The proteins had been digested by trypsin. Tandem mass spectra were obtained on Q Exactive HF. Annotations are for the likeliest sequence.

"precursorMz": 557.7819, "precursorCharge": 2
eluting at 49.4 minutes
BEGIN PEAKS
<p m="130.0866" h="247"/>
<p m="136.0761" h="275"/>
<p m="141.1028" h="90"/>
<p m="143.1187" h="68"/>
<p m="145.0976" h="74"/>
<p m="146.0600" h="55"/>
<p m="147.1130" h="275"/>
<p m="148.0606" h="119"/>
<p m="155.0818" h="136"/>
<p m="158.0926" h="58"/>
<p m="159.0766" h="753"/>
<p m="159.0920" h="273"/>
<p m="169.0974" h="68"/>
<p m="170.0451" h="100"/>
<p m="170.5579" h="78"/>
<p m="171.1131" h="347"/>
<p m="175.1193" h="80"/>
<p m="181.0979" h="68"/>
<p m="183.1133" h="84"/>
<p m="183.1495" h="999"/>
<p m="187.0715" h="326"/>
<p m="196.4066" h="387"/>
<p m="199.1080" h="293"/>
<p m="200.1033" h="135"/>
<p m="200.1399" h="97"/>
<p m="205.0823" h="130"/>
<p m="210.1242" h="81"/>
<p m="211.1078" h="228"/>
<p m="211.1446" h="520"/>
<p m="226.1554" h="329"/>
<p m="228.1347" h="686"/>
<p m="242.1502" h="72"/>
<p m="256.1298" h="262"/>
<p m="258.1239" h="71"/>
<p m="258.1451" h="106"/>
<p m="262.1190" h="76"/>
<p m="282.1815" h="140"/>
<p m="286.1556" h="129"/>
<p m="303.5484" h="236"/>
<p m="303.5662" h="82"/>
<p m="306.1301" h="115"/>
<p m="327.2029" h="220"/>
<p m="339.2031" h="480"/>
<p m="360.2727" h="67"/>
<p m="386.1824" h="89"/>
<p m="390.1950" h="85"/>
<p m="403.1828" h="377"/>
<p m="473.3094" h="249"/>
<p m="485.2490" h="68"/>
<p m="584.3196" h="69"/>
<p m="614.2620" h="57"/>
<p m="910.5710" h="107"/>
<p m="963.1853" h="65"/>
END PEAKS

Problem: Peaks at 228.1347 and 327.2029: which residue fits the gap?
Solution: The difference is 99.0682, which corresponds to valine (V), residue mass 99.0684.

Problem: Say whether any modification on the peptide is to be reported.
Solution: None to report.

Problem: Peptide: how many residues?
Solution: 10 residues.

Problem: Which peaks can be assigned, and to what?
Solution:
y(1)	148.06
immonium W	159.09
y(2)-H2O	187.07
a(2)	200.14
y(2)	205.08
b(2)-H2O	210.12
b(2)-NH3	211.11
b(2)	228.13
internal PTG	256.13
y(3)	306.13
b(3)	327.20
internal WAQ	386.18
y(4)	403.18
internal QVWA	485.25
b(5)	584.32

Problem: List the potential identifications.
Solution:
* VQVWAQPTGE (99%)

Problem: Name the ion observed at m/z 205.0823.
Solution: The peak at m/z 205.0823 belongs to y(2), i.e. the last 2 residues (GE), charge 1+.